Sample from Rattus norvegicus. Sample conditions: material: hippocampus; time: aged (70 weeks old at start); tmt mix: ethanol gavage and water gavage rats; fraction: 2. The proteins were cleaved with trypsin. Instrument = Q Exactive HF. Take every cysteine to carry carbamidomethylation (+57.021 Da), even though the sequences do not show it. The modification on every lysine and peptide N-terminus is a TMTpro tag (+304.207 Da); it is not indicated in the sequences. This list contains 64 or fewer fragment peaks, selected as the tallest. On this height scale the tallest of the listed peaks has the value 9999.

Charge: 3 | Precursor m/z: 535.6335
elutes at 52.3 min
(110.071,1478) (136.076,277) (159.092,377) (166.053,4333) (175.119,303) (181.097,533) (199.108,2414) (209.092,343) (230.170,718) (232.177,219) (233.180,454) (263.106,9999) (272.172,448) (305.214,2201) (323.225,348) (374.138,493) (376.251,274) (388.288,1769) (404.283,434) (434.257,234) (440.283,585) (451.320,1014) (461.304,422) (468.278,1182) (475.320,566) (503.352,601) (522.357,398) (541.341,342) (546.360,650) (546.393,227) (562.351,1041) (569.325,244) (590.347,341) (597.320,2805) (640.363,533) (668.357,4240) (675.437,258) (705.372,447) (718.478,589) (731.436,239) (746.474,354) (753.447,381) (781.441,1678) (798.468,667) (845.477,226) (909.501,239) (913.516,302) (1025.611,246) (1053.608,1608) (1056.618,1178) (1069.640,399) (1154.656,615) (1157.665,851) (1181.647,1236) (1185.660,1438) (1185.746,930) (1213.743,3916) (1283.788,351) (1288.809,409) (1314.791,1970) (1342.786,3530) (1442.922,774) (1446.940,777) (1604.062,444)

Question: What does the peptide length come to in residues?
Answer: 8 residues long.

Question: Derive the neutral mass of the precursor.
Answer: From (m/z − 1.00728) × 3 we get 1603.879 Da.

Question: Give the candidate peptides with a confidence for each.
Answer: YEALKEPM(ox)
Estimated confidence: high, 99%

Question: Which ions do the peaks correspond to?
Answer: imm(Y) = 136.076 | y1 = 166.053 | y2-CH4SO = 199.108 | y2 = 263.106 | cleaved tag = 305.214 | y3-H2O = 374.138 | a1 = 440.283 | b1 = 468.278 | int LK = 546.393 | int KE = 562.351 | a2 = 569.325 | b2 = 597.320 | a3 = 640.363 | b3 = 668.357 | int LKE = 675.437 | int EALK = 746.474 | a4 = 753.447 | b4 = 781.441 | a5 = 1185.746 | b5 = 1213.743 | a6 = 1314.791 | b6 = 1342.786

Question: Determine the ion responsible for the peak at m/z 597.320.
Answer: Ion: b2. m/z: 597.320. Corresponds to the first 2 residues (YE), charge 1+.

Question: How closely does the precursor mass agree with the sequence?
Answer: The error is +0.6 ppm, given a calculated m/z of 535.6332.

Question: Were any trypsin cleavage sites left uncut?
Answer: 1 left uncut: after K5.